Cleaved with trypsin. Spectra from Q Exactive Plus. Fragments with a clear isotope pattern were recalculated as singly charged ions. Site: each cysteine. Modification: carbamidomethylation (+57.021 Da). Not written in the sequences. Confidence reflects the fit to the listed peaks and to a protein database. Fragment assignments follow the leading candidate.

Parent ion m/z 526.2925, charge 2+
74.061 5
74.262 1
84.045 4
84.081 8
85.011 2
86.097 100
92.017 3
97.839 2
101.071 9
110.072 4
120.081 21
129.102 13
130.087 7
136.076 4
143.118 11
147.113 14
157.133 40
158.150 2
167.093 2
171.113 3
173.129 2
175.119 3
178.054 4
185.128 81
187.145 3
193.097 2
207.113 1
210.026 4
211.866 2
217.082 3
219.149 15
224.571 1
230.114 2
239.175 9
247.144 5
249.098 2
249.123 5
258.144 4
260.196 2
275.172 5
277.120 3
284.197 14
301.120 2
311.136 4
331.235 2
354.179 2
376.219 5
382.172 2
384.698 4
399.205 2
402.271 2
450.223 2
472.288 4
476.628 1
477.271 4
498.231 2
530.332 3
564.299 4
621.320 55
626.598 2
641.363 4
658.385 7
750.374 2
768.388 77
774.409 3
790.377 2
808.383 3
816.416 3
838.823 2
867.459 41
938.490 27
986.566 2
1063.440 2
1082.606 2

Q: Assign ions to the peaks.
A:
mz,ion
147.11,y1 +K
275.17,y2 +Q
376.22,y3 +T
477.27,y4 +T
564.30,y5 +S
621.32,y6 +G
768.39,y7 +F
384.70,y7²⁺
867.46,y8 +V
938.49,y9 +A
185.13,b2 +IA
284.20,b3 +V
129.10,y1-H2O
130.09,y1-NH3
258.14,y2-NH3
750.37,y7-H2O
157.13,a2
143.12,int. AV-CO
171.11,int. AV
219.15,int. VF-CO
230.11,int. TQ
247.14,int. VF
74.06,T immonium
84.05,Q-NH3 immonium
84.08,K-NH3 immonium
86.10,L/I immonium
101.07,Q immonium
120.08,F immonium

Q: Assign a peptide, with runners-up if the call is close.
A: IAVFGSTTQK
Certainty: high, 99%